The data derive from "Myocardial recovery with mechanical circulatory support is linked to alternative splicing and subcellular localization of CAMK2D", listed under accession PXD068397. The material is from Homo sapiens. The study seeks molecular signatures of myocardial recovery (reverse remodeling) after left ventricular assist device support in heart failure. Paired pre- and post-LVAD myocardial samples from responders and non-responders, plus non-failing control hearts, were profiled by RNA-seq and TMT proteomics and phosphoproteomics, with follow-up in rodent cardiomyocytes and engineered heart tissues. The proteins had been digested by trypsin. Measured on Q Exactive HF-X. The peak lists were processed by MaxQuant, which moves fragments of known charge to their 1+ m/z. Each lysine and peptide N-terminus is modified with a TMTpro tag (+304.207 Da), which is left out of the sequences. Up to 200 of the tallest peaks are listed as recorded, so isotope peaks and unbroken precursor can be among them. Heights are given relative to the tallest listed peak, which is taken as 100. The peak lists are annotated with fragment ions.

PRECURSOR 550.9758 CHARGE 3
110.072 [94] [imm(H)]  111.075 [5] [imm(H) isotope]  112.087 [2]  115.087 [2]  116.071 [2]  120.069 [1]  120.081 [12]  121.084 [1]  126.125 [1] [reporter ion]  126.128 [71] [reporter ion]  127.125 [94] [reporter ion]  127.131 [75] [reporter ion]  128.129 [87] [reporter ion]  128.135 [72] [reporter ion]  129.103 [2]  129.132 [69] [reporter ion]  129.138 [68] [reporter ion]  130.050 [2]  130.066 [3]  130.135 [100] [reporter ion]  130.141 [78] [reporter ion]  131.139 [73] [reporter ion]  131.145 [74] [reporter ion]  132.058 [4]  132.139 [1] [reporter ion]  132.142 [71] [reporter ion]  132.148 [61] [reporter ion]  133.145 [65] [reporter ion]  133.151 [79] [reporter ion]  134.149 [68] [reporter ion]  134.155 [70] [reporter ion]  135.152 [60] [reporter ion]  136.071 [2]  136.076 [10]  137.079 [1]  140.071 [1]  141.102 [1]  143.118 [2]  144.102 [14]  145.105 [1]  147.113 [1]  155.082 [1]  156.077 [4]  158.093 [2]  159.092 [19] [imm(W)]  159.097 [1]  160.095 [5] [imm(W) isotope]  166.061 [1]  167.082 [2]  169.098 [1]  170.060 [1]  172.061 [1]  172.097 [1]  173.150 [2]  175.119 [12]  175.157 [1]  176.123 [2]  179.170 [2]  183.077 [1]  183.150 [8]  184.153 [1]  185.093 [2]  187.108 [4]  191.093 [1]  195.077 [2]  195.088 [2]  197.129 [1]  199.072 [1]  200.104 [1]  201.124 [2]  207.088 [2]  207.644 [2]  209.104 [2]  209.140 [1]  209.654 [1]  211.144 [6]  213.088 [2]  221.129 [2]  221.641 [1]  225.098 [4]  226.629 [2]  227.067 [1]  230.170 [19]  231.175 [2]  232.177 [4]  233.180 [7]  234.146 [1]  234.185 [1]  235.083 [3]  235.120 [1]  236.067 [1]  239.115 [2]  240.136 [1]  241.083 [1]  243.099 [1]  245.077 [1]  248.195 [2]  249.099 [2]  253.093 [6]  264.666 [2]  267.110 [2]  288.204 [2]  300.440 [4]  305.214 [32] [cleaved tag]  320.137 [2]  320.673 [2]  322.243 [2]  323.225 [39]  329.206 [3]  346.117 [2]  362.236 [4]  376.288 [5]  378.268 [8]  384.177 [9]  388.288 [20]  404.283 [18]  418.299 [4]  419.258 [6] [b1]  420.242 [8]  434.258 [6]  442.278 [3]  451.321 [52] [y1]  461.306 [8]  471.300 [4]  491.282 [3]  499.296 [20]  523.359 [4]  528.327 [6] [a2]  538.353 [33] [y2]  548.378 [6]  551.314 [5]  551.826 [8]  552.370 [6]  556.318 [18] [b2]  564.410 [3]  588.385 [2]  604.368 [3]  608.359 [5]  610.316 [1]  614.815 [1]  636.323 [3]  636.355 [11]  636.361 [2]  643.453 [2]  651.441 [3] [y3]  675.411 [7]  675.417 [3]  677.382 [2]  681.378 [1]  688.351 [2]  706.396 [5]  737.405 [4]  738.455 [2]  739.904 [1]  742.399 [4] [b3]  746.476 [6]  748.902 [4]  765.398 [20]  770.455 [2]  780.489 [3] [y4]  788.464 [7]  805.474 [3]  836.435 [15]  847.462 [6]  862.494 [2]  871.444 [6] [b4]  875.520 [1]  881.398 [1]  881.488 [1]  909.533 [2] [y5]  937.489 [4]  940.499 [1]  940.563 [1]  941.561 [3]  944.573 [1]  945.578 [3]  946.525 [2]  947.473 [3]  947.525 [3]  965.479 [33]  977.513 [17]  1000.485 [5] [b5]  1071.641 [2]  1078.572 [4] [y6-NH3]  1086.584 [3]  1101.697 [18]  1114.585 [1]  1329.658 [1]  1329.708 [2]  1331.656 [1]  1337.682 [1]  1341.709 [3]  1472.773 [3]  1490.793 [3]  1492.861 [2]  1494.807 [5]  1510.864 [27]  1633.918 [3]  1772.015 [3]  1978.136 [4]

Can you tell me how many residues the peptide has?
Length: 8 residues.

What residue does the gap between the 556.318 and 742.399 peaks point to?
A difference of 186.081 is observed; it matches tryptophan (W), residue mass 186.079.

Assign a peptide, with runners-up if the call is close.
NHWEELSK
Conf.: 99%
Lower-ranked matches: none

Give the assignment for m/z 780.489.
Assignment for m/z 780.489: y4, i.e. the last 4 residues (ELSK), charge 1+.

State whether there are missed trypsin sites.
There are none.

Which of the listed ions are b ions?
b1, b2, b3, b4 and b5.